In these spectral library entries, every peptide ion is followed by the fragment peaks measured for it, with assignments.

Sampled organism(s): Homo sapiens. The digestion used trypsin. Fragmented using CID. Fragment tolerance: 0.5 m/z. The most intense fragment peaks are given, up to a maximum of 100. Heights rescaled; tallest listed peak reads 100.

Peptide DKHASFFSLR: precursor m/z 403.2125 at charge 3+
120.16; 3 <F immonium>
175.19; 3 <y1>
183.23; 2
207.07; 3
221.25; 40
222.24; 3
226.43; 3
228.33; 2
231.25; 2
235.27; 2
244.23; 2 <b2>
247.52; 2
249.23; 38
250.29; 3
252.61; 2
256.45; 2
261.63; 9
262.31; 3
267.32; 2
270.34; 8
274.34; 2
277.46; 2
281.68; 2
288.36; 14 <y2>
299.66; 2
301.38; 2
312.44; 3
317.37; 2
321.02; 9
326.18; 4
326.87; 2
329.73; 7
330.45; 3
335.10; 13
336.04; 3
343.94; 16 <b6 2+>
344.99; 2
346.16; 2
349.94; 13
351.20; 2
353.54; 2
356.44; 2
357.41; 3
358.45; 3
359.33; 6
360.40; 2
362.35; 5
363.49; 4
365.03; 13 <y9 3+>
366.23; 2
367.40; 3
368.54; 2
371.97; 4
374.22; 2
375.41; 35 <y3>
376.40; 6 <y3 isotope>
379.94; 2
381.09; 4
382.67; 2
384.40; 9
385.46; 24
386.38; 8
387.46; 2
390.51; 2
391.64; 17
393.62; 7
394.50; 32
395.50; 2
397.21; 30
397.86; 5
408.48; 4
417.47; 12 <b7 2+>
444.47; 11
445.52; 2
452.42; 5
460.95; 2
483.08; 5
489.99; 2
504.40; 2
505.45; 2
516.42; 3
517.32; 2
518.32; 2
521.36; 2
522.37; 34 <y4>
523.39; 9 <y4 isotope>
524.39; 2
539.20; 5
546.57; 6
547.45; 2
557.43; 100
558.41; 16
577.26; 6
585.44; 4
615.52; 2
669.56; 10 <y5>
670.61; 3 <y5 isotope>
686.60; 4 <b6>
691.48; 2
704.66; 2
ID confidence: confident